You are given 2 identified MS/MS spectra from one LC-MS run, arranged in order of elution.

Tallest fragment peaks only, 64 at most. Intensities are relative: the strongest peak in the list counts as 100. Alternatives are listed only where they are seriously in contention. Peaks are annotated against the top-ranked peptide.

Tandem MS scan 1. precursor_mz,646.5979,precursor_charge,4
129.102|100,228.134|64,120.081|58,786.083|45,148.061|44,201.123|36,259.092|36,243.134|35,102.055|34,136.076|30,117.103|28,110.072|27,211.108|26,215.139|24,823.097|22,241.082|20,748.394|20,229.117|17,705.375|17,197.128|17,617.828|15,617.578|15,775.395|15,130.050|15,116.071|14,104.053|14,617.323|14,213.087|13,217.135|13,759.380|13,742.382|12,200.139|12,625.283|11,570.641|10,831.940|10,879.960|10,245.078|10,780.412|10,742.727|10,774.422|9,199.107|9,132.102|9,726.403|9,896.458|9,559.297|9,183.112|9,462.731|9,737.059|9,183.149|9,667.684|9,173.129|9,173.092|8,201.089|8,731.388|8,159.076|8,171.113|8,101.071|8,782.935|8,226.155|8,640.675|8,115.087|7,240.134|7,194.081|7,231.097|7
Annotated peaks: immonium Q at 101.071, immonium E at 102.055, y1-H2O at 130.050, y1 at 148.061, a2 at 200.139, b2-NH3 at 211.108, b2 at 228.134, y2-H2O at 259.092, y9²⁺ at 559.297, y17³⁺ at 667.684, y18³⁺ at 705.375, y19³⁺ at 748.394, y13²⁺ at 759.380, y20³⁺ at 786.083, y15²⁺ at 879.960
Proposed sequence: VQLELNQIKGEVDRKLAEKDEE (highly likely, 90%)
PTMs: none
Error: +2.8 ppm
Explained intensity: 32%

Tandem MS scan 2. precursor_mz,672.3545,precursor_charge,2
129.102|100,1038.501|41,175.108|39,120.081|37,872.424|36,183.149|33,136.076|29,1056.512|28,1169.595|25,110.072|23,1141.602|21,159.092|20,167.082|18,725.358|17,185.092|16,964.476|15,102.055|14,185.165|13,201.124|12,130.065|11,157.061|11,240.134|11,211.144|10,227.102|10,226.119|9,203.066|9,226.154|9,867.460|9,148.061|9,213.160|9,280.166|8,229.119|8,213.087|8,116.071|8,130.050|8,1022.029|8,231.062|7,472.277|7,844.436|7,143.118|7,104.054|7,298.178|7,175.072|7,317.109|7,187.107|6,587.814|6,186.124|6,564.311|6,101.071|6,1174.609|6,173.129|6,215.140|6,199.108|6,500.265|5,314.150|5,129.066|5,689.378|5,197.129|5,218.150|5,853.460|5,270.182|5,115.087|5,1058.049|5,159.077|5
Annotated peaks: immonium F at 120.081, y2 at 175.108, a2 at 203.066, b2 at 231.062, y3-H2O at 270.182, int. PSI-H2O at 280.166, int. PSI at 298.178, y5 at 472.277, b7 at 725.358, a8 at 844.436, b8 at 872.424, b10-H2O at 1038.501, b10 at 1056.512, a11 at 1141.602, b11 at 1169.595
Proposed sequence: DDAPRAVFPSIVG (highly likely, 90%)
PTMs: none
Error: +4.7 ppm
Explained intensity: 35%

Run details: The sample derives from Siniperca chuatsi. Fish homogenised in 0.01 M HCl, ethanol precipitation of protein, desalting, lyophilisation, Oasis HLB and MCX cleanup; Easy-nLC 1200 C18 90 min gradient, Q Exactive HF-X positive mode, m/z 350-1500, data-dependent top-20 MS/MS. Sample conditions: material: fermented fish (Chouguiyu); treatment: spontaneous fermentation; time: 8 days fermentation; extract: peptide extract (0.01 M HCl, ethanol deproteinised). Protease digestion: not performed. Fragmentation method: HCD.